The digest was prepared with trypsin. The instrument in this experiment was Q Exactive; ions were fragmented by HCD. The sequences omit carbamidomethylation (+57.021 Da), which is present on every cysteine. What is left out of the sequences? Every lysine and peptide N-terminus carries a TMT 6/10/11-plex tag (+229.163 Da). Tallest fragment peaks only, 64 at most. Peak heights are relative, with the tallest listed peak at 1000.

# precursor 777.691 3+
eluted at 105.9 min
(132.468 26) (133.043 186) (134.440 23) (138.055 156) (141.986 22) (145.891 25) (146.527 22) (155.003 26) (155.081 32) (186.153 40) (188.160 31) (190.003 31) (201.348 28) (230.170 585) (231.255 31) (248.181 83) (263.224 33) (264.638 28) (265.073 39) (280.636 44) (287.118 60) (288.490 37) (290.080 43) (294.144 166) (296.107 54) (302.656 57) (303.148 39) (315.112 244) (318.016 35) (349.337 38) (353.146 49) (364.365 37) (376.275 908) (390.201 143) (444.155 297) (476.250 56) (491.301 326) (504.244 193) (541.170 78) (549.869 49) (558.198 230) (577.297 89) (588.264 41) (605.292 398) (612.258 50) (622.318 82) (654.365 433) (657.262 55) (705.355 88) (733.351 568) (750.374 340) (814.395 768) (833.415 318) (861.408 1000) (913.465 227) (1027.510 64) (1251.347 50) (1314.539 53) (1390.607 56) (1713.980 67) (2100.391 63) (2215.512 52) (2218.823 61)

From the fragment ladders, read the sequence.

The neutral mass is 2330.051 Da for the 3+ precursor at m/z 777.691.

Beginning at water plus a proton (19.018), read the y ions from the C-terminus:
y1 376.275: +357.257 = K(+229.16)
y2 491.301: +115.026 = D
y3 654.365: +163.064 = Y
y4 814.395: +160.030 = C(+57.02)
y5 913.465: +99.070 = V
y6 1027.510: +114.045 = N
Gap between the last y ion and the whole peptide (MH+): 1303.55 = residues left unassigned

b series read N-terminus first; origin at a proton (1.007):
b1 390.201: +389.194 = C(+57.02) with the terminal +229.16
b2 504.244: +114.043 = N
b3 605.292: +101.048 = T
b4 733.351: +128.059 = Q
b5 861.408: +128.057 = Q

From b 861.408, y 1027.510 and the neutral mass: 443.15 = residues left unassigned

Sequence with mass gaps: CNTQQ[443.15 Da]NVCYDK.

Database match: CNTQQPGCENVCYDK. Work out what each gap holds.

PGC(cam)E weighs 443.147, for the gap of 443.15.
The peptide's calculated mass is 2330.050 Da.

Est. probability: 0.99
Peak labels:
- b5, 861.408
- y1, 376.275
- y4, 814.395
- tag ion, 230.170
- b4, 733.351
- y3, 654.365
- b3, 605.292
- y2, 491.301
- a5, 833.415
- internal-PGCE, 444.155
- internal-PGC, 315.112
- internal-PGCEN, 558.198
- y5, 913.465
- b2, 504.244
- imm C(cam), 133.043
- b1, 390.201
- a3, 577.297
- a4, 705.355
- y6, 1027.510
- a2, 476.250
- internal-PGCENV, 657.262
- internal-CE, 290.080
- b3-NH3, 588.264
- internal-PG, 155.081